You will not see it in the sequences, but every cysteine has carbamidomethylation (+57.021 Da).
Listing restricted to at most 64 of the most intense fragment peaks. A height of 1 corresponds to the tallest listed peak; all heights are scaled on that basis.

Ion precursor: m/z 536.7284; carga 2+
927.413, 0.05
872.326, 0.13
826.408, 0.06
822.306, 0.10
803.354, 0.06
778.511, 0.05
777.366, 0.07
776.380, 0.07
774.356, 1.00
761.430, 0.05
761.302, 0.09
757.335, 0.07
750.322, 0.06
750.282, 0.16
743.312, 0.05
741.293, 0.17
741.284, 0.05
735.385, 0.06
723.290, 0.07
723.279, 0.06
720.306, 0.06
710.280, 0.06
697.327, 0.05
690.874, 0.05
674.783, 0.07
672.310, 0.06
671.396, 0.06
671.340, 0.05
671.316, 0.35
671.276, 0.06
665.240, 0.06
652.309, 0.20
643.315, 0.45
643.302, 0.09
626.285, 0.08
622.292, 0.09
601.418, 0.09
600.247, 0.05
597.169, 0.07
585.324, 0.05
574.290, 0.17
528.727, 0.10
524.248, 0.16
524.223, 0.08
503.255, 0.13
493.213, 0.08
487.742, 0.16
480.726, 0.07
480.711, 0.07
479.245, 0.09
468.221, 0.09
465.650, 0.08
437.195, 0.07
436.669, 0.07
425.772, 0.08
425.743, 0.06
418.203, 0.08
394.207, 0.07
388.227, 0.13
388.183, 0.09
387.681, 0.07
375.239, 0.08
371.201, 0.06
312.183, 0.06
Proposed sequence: SLMS(ph)ADNVR (confidence 0.99)
Mods: phosphorylation on S4 | Molecular formula: C39H70N13O18PS | Monoisotopic mass: 1071.4420 Da | Precursor error: +0.2 ppm | Source protein: ATP-dependent RNA helicase DHX15 (DHX15, O43143) | Location: 653-661 | Precursor neutral mass: 1071.442 Da
Labelled peaks: 371.201 y3-NH3 | 387.681 y7-H3PO4^2+ | 388.227 y3 | 436.669 y7^2+ | 487.742 parent-H3PO4^2+ | 493.213 y8^2+ | 503.255 y4 | 574.290 y5 | 643.315 y6-H3PO4 | 723.279 y6-H2O | 741.293 y6 | 774.356 y7-H3PO4 | 872.326 y7

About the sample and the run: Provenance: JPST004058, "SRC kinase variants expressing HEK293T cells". Sample from Homo sapiens. Sample details: strain: HEK293T; material: cell lysate; extract: TiO2 phosphopeptide enrichment. The peptides come from proteins digested with trypsin.